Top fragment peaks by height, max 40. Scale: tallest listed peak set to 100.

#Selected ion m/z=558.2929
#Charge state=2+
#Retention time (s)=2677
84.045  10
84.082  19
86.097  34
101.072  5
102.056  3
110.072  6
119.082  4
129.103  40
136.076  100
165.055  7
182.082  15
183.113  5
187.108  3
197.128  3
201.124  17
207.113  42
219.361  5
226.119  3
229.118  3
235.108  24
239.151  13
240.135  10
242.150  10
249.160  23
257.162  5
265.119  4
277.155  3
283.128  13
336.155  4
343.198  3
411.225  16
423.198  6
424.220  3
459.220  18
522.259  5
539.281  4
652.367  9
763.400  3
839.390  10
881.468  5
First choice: YATQLQKTY
Probability correct: 0.99
Mods: none; Elemental formula: C51H78N12O16; Theoretical neutral mass: 1114.5659 Da; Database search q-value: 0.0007; Residues the ladder does not order: Y1-A2
Peak assignments: 84.045 -> immonium Q-NH3 | 84.082 -> immonium K-NH3 | 86.097 -> immonium L/I | 101.072 -> immonium Q | 136.076 -> immonium Y | 182.082 -> y1 | 207.113 -> a2 | 235.108 -> b2 | 242.150 -> int. QL | 257.162 -> int. QK | 265.119 -> y2-H2O | 283.128 -> y2 | 336.155 -> b3 | 343.198 -> int. TQL | 411.225 -> y3 | 522.259 -> y4-NH3 | 539.281 -> y4 | 652.367 -> y5 | 763.400 -> y6-NH3 | 881.468 -> y7

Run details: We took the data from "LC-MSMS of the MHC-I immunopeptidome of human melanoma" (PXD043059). The sample under study is from Homo sapiens. Recorded for this sample: extract: MHC class I immunoprecipitated peptides. Take into account that no protease digestion was applied to these peptides. Spectrometer: orbitrap.